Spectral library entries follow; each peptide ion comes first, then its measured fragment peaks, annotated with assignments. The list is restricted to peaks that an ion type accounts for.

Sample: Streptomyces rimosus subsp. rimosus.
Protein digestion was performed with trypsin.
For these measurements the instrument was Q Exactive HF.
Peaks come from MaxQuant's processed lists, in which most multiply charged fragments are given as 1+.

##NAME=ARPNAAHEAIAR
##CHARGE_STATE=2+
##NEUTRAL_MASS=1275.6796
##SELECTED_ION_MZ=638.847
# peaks
110.072 = 1 imm(H)
175.119 = 5 y1
211.120 = 7 b2-NH3
228.146 = 4 b2
430.279 = 2 y4
516.276 = 1 b10^2+
696.376 = 2 y6
767.421 = 1 y7
847.420 = 3 b8
918.457 = 8 b9
1049.551 = 16 y10
1074.587 = 1 a11
1102.574 = 2 b11
1276.691 = 100 precursor
END
Confidence: confident

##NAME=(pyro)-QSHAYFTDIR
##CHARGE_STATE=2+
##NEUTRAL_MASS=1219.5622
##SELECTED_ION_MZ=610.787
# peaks
86.097 = 53 imm(L/I)
101.072 = 7 imm(Q)
110.072 = 100 imm(H)
120.081 = 10 imm(F)
136.076 = 10 imm(Y)
158.093 = 6 y1-NH3
175.119 = 38 y1
288.204 = 49 y2
308.134 = 7 a3
336.131 = 26 b3
379.171 = 7 a4
407.167 = 20 b4
570.231 = 7 b5
651.353 = 13 y5
814.412 = 16 y6
885.448 = 13 y7
END
Confidence: confident